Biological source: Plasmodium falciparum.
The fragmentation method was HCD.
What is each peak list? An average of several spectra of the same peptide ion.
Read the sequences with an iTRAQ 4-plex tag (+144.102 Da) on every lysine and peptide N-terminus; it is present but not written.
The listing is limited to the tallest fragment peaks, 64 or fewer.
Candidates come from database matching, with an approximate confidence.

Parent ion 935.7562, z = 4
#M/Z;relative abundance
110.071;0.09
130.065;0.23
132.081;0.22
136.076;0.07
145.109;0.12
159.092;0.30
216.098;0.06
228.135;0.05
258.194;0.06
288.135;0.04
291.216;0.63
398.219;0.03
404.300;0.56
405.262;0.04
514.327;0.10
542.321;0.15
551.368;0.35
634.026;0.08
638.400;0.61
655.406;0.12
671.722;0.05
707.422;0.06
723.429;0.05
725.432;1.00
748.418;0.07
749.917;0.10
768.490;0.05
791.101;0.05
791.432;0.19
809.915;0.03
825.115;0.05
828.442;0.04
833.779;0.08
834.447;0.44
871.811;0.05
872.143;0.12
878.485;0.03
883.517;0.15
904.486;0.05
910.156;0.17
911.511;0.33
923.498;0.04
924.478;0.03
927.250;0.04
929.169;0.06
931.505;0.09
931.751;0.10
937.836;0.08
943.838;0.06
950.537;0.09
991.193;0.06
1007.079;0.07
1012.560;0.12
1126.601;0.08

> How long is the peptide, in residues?
It has 26 residues.

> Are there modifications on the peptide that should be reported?
No, none.

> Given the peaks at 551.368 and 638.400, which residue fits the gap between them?
Between the peaks lies a gap of 87.032, matching serine (S), for which the residue mass is 87.032.

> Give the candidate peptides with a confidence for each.
- LFHLIDKNNDKEITEEELNTWSSFLK (confidence 99%)

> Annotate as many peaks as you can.
725.432: y5
291.216: y1
638.400: y4
404.300: y2
834.447: b17^3
551.368: y3
911.511: y6
159.092: Imm-W
791.432: b16^3
910.156: b19^3
883.517: b6
542.321: b3
145.109: whole tag
655.406: b4
872.143: b18^3
1012.560: y7
931.751: p-17^4 iso1
514.327: a3
749.917: b10^2
950.537: b12^2
110.071: Imm-H
931.505: p-17^4
1126.601: y8
634.026: b12^3
748.418: b15^3
1007.079: b13^2
216.098: internal NT
707.422: y5-18
258.194: b1
943.838: b20^3
768.490: b5
228.135: internal LN
671.722: b13^3
288.135: internal TW
405.262: b2
398.219: internal FHL

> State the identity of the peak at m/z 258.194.
The signal at m/z 258.194 corresponds to b1, namely the first residue (L), charge 1+.

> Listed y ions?
y1, y2, y3, y4, y5, y6, y7 and y8.